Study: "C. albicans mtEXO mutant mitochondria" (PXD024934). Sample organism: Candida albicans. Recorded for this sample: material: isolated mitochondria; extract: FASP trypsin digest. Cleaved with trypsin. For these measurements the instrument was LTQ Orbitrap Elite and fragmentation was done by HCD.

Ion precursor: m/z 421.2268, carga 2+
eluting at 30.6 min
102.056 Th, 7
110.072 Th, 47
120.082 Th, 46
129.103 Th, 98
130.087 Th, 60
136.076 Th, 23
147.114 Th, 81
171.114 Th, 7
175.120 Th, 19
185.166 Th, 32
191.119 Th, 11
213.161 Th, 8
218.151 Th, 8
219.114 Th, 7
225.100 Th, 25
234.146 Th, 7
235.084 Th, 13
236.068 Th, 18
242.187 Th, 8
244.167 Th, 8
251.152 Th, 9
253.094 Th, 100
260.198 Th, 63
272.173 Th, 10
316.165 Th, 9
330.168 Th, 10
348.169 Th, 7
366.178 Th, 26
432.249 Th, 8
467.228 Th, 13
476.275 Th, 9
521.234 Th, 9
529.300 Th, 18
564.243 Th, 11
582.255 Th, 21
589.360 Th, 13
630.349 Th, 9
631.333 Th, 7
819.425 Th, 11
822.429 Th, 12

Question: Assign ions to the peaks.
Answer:
110.072: imm H
129.103: y1-H2O
130.087: y1-NH3
147.114: y1
225.100: a2
235.084: b2-H2O
242.187: y2-H2O
251.152: internal HL
253.094: b2
260.198: y2
330.168: internal LTD
366.178: b3
467.228: b4
476.275: y4
564.243: b5-H2O
582.255: b5
589.360: y5

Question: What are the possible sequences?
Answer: {"DHLTDLK": "near certain, 99%"}